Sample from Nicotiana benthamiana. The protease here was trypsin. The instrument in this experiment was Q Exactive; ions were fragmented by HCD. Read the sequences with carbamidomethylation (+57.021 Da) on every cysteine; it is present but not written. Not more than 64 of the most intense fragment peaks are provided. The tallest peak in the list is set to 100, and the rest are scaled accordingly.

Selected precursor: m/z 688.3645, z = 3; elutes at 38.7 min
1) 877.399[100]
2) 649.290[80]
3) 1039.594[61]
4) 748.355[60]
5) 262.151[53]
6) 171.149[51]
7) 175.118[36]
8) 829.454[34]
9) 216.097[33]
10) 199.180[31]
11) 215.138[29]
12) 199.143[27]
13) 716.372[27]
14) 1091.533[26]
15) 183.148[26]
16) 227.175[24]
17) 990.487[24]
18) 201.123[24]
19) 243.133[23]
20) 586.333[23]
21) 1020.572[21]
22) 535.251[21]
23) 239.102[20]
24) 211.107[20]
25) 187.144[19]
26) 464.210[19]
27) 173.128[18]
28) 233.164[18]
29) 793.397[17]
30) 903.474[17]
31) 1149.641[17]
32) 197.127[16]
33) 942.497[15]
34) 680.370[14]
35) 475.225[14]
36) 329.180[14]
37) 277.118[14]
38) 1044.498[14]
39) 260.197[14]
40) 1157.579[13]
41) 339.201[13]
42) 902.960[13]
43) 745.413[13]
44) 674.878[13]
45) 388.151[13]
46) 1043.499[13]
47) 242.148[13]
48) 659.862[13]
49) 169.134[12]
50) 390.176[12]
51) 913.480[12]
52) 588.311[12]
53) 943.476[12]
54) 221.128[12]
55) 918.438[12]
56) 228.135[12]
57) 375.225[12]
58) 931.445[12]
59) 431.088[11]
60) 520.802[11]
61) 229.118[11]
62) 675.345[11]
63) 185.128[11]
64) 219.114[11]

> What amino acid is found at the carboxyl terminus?
Arginine (R).

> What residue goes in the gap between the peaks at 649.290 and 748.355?
The observed gap, 99.065, agrees with the residue mass of valine (V), 99.068.

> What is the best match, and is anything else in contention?
VVSQLLGFQTIEVNASDSR
Certainty: 99%

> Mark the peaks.
y1 (175.118); y2 (262.151); y4 (464.210); y5 (535.251); y6 (649.290); y7 (748.355); y8 (877.399); y9 (990.487); y10 (1091.533); b2 (199.143); a2 (171.149); internal SQL (329.180)

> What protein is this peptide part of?
Replication factor C subunit 1 (LOC104236918, A0A1U7XHY1, Nicotiana sylvestris), residues 453 to 471 (shared; other genes: 2).

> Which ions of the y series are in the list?
y1, y2, y4, y5, y6, y7, y8, y9 and y10.